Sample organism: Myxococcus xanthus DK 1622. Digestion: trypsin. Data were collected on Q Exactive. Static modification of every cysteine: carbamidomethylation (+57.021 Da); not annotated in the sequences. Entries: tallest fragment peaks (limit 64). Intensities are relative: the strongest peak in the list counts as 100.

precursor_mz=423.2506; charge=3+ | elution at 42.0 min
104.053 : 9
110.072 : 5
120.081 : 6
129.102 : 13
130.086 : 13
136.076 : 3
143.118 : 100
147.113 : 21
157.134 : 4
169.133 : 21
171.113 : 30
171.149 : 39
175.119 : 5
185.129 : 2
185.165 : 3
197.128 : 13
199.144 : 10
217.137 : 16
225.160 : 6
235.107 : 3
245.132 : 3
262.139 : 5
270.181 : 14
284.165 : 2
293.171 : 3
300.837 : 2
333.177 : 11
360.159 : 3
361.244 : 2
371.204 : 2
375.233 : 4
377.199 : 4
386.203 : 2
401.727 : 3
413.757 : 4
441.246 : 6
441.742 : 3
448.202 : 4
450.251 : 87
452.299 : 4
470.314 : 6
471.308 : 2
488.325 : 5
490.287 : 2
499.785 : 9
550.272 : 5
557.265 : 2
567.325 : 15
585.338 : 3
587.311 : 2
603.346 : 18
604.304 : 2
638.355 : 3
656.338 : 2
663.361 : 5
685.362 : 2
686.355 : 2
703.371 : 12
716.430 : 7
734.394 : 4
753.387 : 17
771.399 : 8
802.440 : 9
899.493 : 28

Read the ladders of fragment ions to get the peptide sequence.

The uncharged mass of the precursor at m/z 423.2506 (3+) is 1266.730 Da.

y-ion ladder, read starting at the C-terminus, from H2O plus a proton (19.018):
y1 147.113: +128.095 = K
y2 262.139: +115.026 = D
y3 333.177: +71.038 = A
y4 448.202: +115.025 = a gap consistent with D
y5 604.304: +156.102 = R
y6 703.371: +99.067 = V
y7 802.440: +99.069 = V
y8 899.493: +97.053 = P
Mass difference, last y ion to MH+: 368.24 = a gap, left open

b ladder (N-terminus first), start = proton (1.007):
b2 171.113: +170.106 = a gap consistent with A + V, or G + L/I
b3 270.181: +99.068 = V

Across the two ladders, b 270.181 to the complement of y 899.493: 99.07 = V

So far the sequence reads (170.106 Da)VVPVVR(115.025 Da)ADK, with masses in place of the unread parts.

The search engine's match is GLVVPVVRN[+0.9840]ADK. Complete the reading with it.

170.106: GL, 170.106 by calculation
115.025: N[+0.9840], 115.027 by calculation
Calculated mass 1266.730 Da; observed 1266.730 Da.

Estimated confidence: 99%
Assigned peaks:
147.11	y1 +K
262.14	y2 +D
333.18	y3 +A
448.20	y4 +N[+0.9840]
604.30	y5 +R
703.37	y6 +V
802.44	y7 +V
401.73	y7 2+
899.49	y8 +P
450.25	y8 2+
499.79	y9 2+ +V
171.11	b2 +GL
270.18	b3 +V
129.10	y1-H2O
130.09	y1-NH3
685.36	y6-H2O
441.25	y8-H2O 2+
143.12	a2
169.13	int(VP-CO)
171.15	int(VV-CO)
197.13	int(VP)
199.14	int(VV)
371.20	int(VRN[+0.9840])
452.30	int(PVVR)
567.33	int(PVVRN[+0.9840])